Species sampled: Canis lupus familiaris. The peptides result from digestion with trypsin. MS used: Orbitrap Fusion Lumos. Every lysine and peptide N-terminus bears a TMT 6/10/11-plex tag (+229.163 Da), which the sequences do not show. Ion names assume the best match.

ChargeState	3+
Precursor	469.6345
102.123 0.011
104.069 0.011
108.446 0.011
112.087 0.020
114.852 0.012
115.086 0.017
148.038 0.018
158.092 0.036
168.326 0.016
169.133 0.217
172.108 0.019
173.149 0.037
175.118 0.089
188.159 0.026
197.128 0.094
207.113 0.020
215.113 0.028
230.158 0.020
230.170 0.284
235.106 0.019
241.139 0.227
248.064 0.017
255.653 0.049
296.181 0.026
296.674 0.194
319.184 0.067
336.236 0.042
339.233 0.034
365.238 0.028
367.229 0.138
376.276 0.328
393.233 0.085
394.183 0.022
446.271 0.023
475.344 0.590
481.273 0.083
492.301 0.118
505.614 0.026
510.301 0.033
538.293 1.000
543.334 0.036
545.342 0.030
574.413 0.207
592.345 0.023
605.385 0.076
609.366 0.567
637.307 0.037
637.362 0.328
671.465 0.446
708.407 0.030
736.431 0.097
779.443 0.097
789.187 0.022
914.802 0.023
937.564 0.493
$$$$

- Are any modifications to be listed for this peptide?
  None.

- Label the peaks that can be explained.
  376.276 [y1], 475.344 [y2], 574.413 [y3], 671.465 [y4], 336.236 [y4++], 367.229 [b1], 481.273 [b2], 241.139 [b2++], 538.293 [b3], 637.362 [b4], 319.184 [b4++], 736.431 [b5], 339.233 [a1], 510.301 [a3], 609.366 [a4], 169.133 [VP-CO internal], 197.128 [VP internal], 230.170 [intact tag]

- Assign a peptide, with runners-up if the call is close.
  HNGVVPVVK
Assignment confidence: very strong, 99%

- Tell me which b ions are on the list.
  b1, b2, b3, b4 and b5.